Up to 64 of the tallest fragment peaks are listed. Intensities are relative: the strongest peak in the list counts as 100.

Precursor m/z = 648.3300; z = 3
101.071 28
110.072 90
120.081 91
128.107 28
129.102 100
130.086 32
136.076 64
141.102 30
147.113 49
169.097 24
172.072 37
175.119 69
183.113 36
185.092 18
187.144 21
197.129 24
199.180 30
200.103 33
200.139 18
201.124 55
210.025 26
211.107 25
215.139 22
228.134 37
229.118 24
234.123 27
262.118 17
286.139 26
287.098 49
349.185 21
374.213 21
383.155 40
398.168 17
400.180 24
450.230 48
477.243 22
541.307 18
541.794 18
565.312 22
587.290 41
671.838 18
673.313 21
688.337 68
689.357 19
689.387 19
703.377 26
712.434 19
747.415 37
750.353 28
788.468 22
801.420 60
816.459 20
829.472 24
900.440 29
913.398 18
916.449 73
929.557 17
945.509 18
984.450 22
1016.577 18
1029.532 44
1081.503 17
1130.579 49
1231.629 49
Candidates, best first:
1. INGDIAQTTLDITHTSSR: 99%
Modified residues: none | Chemical formula: C80H135N25O31 | Share of listed intensity explained: 41% | From protein: Coiled-coil domain-containing protein 40 (CCDC40, Q4G0X9) | Precursor neutral mass: 1941.968 Da | Order not fixed by the main ion series: I1-N2, G3-D4, I5-Q7
Fragment matches: H immonium at 110.072 | y8 at 916.449 | y1 at 175.119 | y6 at 688.337 | y7 at 801.420 | y10 at 1130.579 | int NGD at 287.098 | y11 at 1231.629 | y4 at 450.230 | y9 at 1029.532 | y5 at 587.290 | b4-17 at 383.155 | b2 at 228.134 | Q immonium at 101.071 | int GDI at 286.139 | b2-17 at 211.107 | b4 at 400.180 | y3 at 349.185 | y12-17^2+ at 671.838 | a2 at 200.139

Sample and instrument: The biological material was derived from Homo sapiens. Protease: trypsin. The fragmentation method was HCD.